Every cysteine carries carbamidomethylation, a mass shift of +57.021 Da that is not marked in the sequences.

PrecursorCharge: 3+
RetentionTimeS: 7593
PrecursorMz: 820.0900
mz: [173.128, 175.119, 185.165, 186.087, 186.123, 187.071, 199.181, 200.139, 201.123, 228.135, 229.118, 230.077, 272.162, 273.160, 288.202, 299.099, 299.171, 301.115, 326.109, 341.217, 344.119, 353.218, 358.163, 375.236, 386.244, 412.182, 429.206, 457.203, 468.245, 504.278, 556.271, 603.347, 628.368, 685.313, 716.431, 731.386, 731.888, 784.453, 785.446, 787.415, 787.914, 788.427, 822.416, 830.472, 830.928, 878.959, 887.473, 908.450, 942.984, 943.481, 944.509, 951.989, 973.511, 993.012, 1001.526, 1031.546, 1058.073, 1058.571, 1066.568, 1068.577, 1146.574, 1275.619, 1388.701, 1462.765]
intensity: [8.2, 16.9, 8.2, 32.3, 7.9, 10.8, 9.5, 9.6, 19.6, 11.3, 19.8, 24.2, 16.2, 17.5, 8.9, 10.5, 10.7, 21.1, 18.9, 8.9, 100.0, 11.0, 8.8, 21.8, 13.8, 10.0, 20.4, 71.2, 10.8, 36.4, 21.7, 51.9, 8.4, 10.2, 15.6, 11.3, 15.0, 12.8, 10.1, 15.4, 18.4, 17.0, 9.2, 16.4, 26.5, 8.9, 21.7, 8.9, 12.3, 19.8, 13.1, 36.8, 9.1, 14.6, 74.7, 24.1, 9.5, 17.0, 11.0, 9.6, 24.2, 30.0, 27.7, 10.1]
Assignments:
175.119  y1
288.202  y2
375.236  y3
504.278  y4
603.347  y5
716.431  y6
830.472  y7
944.509  y8
1031.546  y9
1146.574  y10
1275.619  y11
1388.701  y12
787.415  y14^2
830.928  y15^2
887.473  y16^2
951.989  y17^2
1001.526  y18^2
1058.073  y19^2
230.077  b2
344.119  b3
457.203  b4
556.271  b5
685.313  b6
822.416  y15-NH3^2
878.959  y16-NH3^2
942.984  y17-H2O^2
943.481  y17-NH3^2
993.012  y18-NH3^2
326.109  b3-H2O
429.206  a4
173.128  int LS-CO
186.087  int AN
186.123  int GK
200.139  int NI-CO
201.123  int LS
228.135  int NI
229.118  int VE
299.171  int ANI
358.163  int LED
787.914  y14^2 M+1
1058.571  y19^2 M+1
Best candidate: [Carbamyl]-DANIVELSGKLEDSNNLVESLR 0.85; alternatively anything else 0.15
Elemental formula: C102H172N30O40; Monoisotopic mass: 2457.2347 Da; Precursor mass error: +5.5 ppm; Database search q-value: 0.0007; From protein: Myosin motor domain-containing protein (NEMVEDRAFT_v1g60683, A7RUF8); Residues: 366-387; Species: Nematostella vectensis; Order taken from the database: D1-A2, G9-K10

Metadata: The sample is from Nematostella vectensis. Proteolysis: trypsin. Instrument: Q Exactive, HCD.